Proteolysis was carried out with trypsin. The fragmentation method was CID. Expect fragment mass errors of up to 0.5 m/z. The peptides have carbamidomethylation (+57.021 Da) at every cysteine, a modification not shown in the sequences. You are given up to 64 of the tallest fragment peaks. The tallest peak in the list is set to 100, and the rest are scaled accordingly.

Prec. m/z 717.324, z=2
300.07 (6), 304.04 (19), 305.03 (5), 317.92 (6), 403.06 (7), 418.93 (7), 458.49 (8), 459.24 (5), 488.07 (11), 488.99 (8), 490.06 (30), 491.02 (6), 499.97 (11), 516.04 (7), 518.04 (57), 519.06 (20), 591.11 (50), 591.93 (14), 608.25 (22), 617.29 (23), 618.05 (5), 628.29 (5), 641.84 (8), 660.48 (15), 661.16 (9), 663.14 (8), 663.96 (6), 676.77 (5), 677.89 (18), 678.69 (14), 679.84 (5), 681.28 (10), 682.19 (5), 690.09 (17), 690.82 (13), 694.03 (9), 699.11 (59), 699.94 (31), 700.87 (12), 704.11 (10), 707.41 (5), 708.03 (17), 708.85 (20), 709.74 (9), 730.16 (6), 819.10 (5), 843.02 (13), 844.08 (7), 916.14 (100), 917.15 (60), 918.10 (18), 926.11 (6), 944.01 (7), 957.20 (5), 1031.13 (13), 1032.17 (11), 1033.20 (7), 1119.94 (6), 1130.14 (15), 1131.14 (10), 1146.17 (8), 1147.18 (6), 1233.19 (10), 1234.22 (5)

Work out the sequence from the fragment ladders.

In neutral form, the 2+ precursor at m/z 717.324 has a mass of 1432.633 Da.

Series: y; read from: C-terminus; start: water plus a proton (19.018):
y2 304.04: +285.02 = possibly E + R, or V + W (order not shown)
y3 418.93: +114.89 = D
y4 490.06: +71.13 = A
y5 591.11: +101.05 = T
y6 704.11: +113.00 = L/I
y7 819.10: +114.99 = D
y8 916.14: +97.04 = P
y9 1031.13: +114.99 = D
y10 1146.17: +115.04 = D
y11 1233.19: +87.02 = S
The last y ion falls 200.45 short of MH+, which corresponds to possibly A + E, or L/I + S, or T + V (order not shown)

b series, read from the N-terminus, starting from a proton (1.007):
b(n) 403.06: +402.05 = residues left unassigned
b(n) 518.04: +114.98 = D
b(n) 730.16: +212.12 = possibly D + P, or L/I + V (order not shown)
b(n) 843.02: +112.86 = L/I
b(n) 1130.14: +287.12 = possibly M + R, or T + W (order not shown)
From the final b ion to the whole peptide (MH+ minus water): 285.49 = possibly E + R, or V + W (order not shown)

What the steps support is (200.45 Da)SDDPDLTAD(285.02 Da); they leave the rest open. Read L as L or I.

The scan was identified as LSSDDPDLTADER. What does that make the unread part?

200.45 = LS (calculated 200.116)
285.02 = ER (calculated 285.144)
The whole peptide comes to 1432.632 Da, against 1432.633 measured.

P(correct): 0.99
Explained peaks: 304.04 y2, 403.06 b4, 418.93 y3, 458.49 y8^2, 490.06 y4, 491.02 y4 M+1, 499.97 b5-H2O, 516.04 y9^2, 518.04 b5, 519.06 b5 M+1, 591.11 y5, 591.93 y5 M+1, 608.25 y11-H2O^2, 617.29 y11^2, 660.48 y12^2, 704.11 y6, 708.03 p-H2O^2, 730.16 b7, 819.10 y7, 843.02 b8, 844.08 b8 M+1, 916.14 y8, 917.15 y8 M+1, 926.11 b9-H2O, 1031.13 y9, 1130.14 b11, 1131.14 b11 M+1, 1146.17 y10, 1147.18 y10 M+1, 1233.19 y11, 1234.22 y11 M+1